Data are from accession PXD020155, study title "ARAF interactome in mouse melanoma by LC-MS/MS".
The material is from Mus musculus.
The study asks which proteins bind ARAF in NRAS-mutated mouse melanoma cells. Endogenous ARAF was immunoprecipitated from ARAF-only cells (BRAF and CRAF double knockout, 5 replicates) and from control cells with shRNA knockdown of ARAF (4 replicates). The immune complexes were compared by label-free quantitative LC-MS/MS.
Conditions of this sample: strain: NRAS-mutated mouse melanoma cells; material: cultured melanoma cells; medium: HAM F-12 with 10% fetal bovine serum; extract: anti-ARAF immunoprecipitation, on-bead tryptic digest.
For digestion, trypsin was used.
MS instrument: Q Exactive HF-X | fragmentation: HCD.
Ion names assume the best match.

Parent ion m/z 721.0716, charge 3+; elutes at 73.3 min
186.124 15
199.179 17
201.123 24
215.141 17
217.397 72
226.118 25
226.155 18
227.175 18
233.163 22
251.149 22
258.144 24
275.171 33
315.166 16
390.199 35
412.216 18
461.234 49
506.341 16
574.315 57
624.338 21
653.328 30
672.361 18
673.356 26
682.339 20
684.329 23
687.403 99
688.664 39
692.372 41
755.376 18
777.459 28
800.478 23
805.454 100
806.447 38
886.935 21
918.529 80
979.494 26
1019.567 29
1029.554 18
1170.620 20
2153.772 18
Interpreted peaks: [(199.179, "int(LL-CO)"), (227.175, "int(LL)"), (258.144, "y2-NH3"), (275.171, "y2"), (390.199, "y3"), (461.234, "y4"), (574.315, "y5"), (624.338, "b11++"), (672.361, "b12-H2O++"), (687.403, "y6"), (692.372, "b6"), (777.459, "a7"), (800.478, "y7"), (805.454, "b7"), (918.529, "b8")]
Assignment: STSRIFLLTNNNLLLADQK
Match confidence: 99%
Modified residues: none
Molecular formula: C95H161N27O30
Precursor error: +1.2 ppm
Bond coverage: 10 of 18
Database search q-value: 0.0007
Species: Mus musculus
Residues the ladder does not order: S1-F6, T9-N11, Q18-K19